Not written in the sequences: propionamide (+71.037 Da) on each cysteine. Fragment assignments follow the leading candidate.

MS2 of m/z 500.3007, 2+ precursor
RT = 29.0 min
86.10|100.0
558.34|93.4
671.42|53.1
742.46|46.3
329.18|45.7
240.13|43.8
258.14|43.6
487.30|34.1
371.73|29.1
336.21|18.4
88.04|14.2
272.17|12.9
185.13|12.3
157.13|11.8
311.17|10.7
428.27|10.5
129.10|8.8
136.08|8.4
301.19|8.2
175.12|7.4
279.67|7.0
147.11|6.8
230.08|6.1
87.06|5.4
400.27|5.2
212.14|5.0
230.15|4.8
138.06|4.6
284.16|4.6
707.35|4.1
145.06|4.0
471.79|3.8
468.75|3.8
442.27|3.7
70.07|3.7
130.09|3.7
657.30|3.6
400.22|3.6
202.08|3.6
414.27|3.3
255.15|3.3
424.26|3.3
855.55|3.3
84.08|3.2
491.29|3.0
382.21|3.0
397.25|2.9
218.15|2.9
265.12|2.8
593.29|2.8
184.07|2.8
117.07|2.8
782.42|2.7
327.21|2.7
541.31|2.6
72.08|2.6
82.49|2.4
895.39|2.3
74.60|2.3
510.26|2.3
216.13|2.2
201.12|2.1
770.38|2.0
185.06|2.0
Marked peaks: 175.12 y1 +R; 272.17 y2 +P; 487.30 y4 +SK; 558.34 y5 +A; 279.67 y5(2+); 671.42 y6 +I; 336.21 y6(2+); 742.46 y7 +A; 371.73 y7(2+); 855.55 y8 +I; 428.27 y8(2+); 471.79 y9(2+) +S; 145.06 b2 +GS; 258.14 b3 +I; 329.18 b4 +A; 442.27 b5 +I; 255.15 y2-NH3; 541.31 y5-NH3; 327.21 y6-H2O(2+); 240.13 b3-H2O; 311.17 b4-H2O; 424.26 b5-H2O; 117.07 a2; 230.15 a3; 301.19 a4; 414.27 a5; 491.29 prec-H2O(2+); 157.13 IA-CO internal; 185.13 IA internal; 201.12 SI internal; 216.13 SK internal; 70.07 P immonium; 84.08 K-NH3 immonium; 86.10 L/I immonium
Top hit: GSIAIASKPR
Estimated confidence: 99%
Modifications: none
Chemical formula: C43H78N14O13
Mass error: -0.4 ppm
Bond coverage: 8 of 9
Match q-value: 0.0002
Specificity: one end was not made by the enzyme
Residues the ladder does not order: S7-K8

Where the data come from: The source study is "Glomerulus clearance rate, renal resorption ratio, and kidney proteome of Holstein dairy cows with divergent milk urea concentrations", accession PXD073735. The origin of the sample is Bos taurus. The sample: strain: German Holstein; material: kidney cortex and medulla; medium: total mixed ration, 15% crude protein. The digestion used trypsin. Data were collected on Q Exactive HF.